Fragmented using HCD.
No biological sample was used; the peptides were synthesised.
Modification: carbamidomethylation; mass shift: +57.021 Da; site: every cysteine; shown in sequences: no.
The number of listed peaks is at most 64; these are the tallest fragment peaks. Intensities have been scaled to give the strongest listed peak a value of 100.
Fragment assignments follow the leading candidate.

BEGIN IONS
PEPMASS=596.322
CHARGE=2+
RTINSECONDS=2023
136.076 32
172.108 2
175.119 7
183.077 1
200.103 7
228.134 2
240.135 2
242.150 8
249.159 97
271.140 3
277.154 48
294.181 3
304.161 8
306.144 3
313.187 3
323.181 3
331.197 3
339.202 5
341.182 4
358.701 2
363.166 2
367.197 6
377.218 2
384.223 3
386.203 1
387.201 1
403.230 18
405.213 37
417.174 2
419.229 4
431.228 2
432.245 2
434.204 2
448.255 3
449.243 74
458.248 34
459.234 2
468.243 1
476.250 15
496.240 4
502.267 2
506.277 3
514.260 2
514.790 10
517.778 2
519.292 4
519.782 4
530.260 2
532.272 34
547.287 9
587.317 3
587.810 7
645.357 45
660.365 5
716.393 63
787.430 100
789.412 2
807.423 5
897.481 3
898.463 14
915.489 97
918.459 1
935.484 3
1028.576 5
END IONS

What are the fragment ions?
y_1 175.119
y_2 304.161
y_3 403.230
y_4 532.272
y_5 645.357
y_5 2+ 323.181
y_6 716.393
y_6 2+ 358.701
y_7 787.430
y_8 915.489
y_8 2+ 458.248
y_9 1028.576
y_9 2+ 514.790
b_2 277.154
b_3 405.213
b_4 476.250
b_5 547.287
b_6 660.365
b_7 789.412
y_3-NH3 386.203
y_4-H2O 514.260
y_8-H2O 897.481
y_8-NH3 898.463
y_8-H2O 2+ 449.243
y_9-NH3 2+ 506.277
b_3-H2O 387.201
b_5-NH3 530.260
a_2 249.159
a_3 377.218
a_4 448.255
a_5 519.292
precursor-H2O 2+ 587.317
precursor-NH3 2+ 587.810
internal-QA-CO 172.108
internal-QA 200.103
internal-LQ 242.150
internal-QAA 271.140
internal-LQA 313.187
internal-LQAA 384.223
imm Y 136.076

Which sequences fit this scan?
YLQAALEVER
Confidence in the match: 0.99
Competing matches: n/a
Probably mixed in: ASVQFDITPSK, charge 2, m/z 596.81; its peaks: y_3 331.197, y_4 432.245, y_7 807.423, y_8 935.484